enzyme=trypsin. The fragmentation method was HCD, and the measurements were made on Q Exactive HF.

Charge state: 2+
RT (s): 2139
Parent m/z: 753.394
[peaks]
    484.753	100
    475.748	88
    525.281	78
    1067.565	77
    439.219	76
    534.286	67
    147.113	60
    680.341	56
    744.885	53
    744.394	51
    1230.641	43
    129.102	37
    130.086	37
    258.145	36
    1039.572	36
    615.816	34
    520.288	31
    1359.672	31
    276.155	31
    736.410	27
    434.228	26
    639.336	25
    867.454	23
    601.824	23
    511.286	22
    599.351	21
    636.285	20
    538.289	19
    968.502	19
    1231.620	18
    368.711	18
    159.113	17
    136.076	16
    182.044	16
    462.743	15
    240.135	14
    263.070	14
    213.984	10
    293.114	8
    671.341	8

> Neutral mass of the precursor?
Subtract 1.00728 from the m/z and multiply the result by 2: 1504.773 Da.

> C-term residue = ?
Lysine, K.

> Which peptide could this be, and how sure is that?
LRTVEHMTVYEK [99%]

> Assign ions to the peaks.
{"484.75": "b_8 2+", "475.75": "b_8-H2O 2+", "525.28": "b_9-H2O 2+", "1067.57": "b_9", "439.22": "y_3", "534.29": "b_9 2+", "147.11": "y_1", "680.34": "b_11 2+", "744.89": "parent-NH3 2+", "744.39": "parent-H2O 2+", "1230.64": "b_10", "129.10": "y_1-H2O", "130.09": "y_1-NH3", "258.15": "y_2-H2O", "1039.57": "a_9", "615.82": "b_10 2+", "1359.67": "b_11", "276.16": "y_2", "736.41": "b_6", "434.23": "b_7 2+", "639.34": "y_5", "867.45": "b_7", "599.35": "b_5", "538.29": "y_4", "968.50": "b_8", "368.71": "b_6 2+", "136.08": "imm. Y", "293.11": "int YE", "671.34": "b_11-H2O 2+"}